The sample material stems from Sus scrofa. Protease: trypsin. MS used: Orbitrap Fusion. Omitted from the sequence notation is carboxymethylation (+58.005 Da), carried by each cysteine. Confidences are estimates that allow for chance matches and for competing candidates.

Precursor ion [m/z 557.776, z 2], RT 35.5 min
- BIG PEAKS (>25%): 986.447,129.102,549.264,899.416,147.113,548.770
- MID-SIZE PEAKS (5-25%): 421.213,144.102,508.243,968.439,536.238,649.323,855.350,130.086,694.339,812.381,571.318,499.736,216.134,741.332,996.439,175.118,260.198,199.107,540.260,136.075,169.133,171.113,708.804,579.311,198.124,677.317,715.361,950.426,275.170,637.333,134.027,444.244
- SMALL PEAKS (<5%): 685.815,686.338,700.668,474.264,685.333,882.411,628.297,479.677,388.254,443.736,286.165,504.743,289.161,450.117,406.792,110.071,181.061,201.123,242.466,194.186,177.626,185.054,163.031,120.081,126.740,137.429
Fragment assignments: 147.113 (y(1) +K) | 260.198 (y(2) +I) | 421.213 (y(3) +C) | 536.238 (y(4) +D) | 649.323 (y(5) +L) | 812.381 (y(6) +Y) | 899.416 (y(7) +S) | 986.447 (y(8) +S) | 216.134 (b(2) +KS) | 579.311 (b(5) +SYL) | 694.339 (b(6) +D) | 855.350 (b(7) +C) | 968.439 (b(8) +I) | 129.102 (y(1)-H2O) | 130.086 (y(1)-NH3) | 198.124 (b(2)-H2O) | 199.107 (b(2)-NH3) | 677.317 (b(6)-NH3) | 950.426 (b(8)-H2O) | 275.170 (a(3)) | 548.770 (precursor-H2O^2) | 549.264 (precursor-NH3^2) | 136.075 (imm. Y)
Best hit: KSSYLDCIK
Match confidence: 99%
Mods: only the fixed ones
Chemical formula: C48H79N11O17S
Calculated monoisotopic mass: 1113.5376 Da
Explained intensity: 71%
Bonds covered: 8 of 8
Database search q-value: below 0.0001
Order not shown by the fragments: none